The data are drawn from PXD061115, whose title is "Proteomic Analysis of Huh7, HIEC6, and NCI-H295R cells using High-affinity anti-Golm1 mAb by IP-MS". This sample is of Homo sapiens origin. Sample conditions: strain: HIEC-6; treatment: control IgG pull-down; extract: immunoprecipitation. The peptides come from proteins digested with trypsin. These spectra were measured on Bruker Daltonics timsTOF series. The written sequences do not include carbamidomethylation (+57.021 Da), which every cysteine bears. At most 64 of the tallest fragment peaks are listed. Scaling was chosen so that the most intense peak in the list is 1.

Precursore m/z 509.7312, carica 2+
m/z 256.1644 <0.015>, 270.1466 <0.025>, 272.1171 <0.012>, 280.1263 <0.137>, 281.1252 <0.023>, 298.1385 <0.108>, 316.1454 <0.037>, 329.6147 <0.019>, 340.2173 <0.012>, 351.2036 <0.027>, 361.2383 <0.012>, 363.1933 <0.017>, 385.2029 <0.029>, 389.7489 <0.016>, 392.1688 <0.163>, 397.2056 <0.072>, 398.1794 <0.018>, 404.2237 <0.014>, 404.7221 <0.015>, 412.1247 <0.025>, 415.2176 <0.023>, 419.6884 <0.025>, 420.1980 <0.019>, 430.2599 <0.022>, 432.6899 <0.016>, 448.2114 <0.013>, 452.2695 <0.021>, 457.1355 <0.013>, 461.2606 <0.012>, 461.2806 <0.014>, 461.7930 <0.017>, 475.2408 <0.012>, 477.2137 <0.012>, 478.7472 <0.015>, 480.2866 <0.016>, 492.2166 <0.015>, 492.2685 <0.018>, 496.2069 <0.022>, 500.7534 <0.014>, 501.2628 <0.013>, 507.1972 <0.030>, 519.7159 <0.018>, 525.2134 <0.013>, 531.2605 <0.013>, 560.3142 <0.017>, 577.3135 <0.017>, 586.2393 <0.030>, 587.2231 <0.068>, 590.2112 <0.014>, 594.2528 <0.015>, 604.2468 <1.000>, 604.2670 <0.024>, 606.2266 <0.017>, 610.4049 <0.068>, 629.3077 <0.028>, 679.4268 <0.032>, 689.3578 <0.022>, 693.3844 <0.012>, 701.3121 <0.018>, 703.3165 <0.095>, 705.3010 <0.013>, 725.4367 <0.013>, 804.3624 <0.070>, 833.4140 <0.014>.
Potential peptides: {"(+42.01)-ATTVPDGCR": "99%"}
Mass error: -7.0 ppm; Backbone bonds with an ion: 5 of 8; From protein: Retinoic acid-induced protein 3 (GPRC5A, Q8NFJ5); Location: 2-10; Organism: Homo sapiens; Neutral mass: 1017.448 Da; Order taken from the database: A1-T2, G7-R9
Peaks accounted for: y5 604.2468; y3 392.1688; b3-H2O 298.1385; y6 703.3165; b4-H2O 397.2056; y7 804.3624; y5-NH3 587.2231; b3 316.1454; y4 507.1972; y5-H2O 586.2393; b4 415.2176